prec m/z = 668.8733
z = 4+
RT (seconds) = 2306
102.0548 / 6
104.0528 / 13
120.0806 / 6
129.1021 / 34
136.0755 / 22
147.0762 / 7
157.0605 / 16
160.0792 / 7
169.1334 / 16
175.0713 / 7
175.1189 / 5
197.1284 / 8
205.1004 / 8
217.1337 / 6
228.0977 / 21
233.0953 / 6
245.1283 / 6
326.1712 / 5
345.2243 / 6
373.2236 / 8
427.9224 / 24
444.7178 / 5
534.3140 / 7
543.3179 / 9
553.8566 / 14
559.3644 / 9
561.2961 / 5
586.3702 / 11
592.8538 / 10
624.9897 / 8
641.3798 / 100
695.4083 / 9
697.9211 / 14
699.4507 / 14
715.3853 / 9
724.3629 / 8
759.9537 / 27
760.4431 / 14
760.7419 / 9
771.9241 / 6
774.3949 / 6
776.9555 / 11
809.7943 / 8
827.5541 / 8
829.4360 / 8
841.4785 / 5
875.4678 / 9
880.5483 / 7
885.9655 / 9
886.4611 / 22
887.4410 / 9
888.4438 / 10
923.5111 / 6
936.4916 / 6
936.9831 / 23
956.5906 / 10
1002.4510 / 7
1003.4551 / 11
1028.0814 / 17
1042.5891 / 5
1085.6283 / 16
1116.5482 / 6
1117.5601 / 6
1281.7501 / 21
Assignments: 102.05: immonium E; 120.08: immonium F; 136.08: immonium Y; 147.08: a(2)+; 157.06: b(2)-H2O+; 169.13: internal PV-CO; 175.07: b(2)+; 175.12: y(1)+; 197.13: internal PV; 217.13: internal PF-CO; 228.10: b(3)-H2O+; 245.13: internal PF; 326.17: internal PVE; 373.22: internal PFK; 427.92: y(11)+++; 534.31: y(9)-H2O++; 543.32: y(9)++; 586.37: y(5)+; 592.85: y(10)++; 641.38: y(11)++; 697.92: y(12)++; 699.45: y(6)+; 776.96: y(14)++; 809.79: y(21)+++; 827.55: y(7)+; 841.48: y(15)++; 956.59: y(8)+; 1028.08: y(18)++; 1085.63: y(9)+; 1281.75: y(11)+
Call: SSAPFKPLYESALPVEEKLNIIAR
Assignment confidence: 0.99
Elemental formula: C123H198N30O36 | Calculated monoisotopic mass: 2671.4585 Da | Error: +2.1 ppm | Intensity explained: 55% | Bond coverage: 14 of 23 | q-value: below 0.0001 | Protein match: Formate--tetrahydrofolate ligase (fhs, B2UN63) | Location: 432-455

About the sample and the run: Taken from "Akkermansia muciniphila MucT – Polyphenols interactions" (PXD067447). Source species: Akkermansia muciniphila ATCC BAA-835. Recorded for this sample: strain: MucT (ATCC BAA-835); material: cells; medium: basal medium; treatment: vehicle control; time: 21 h. The peptides result from digestion with trypsin. The measurements used Orbitrap Exploris 480 as the mass spectrometer and HCD for fragmentation.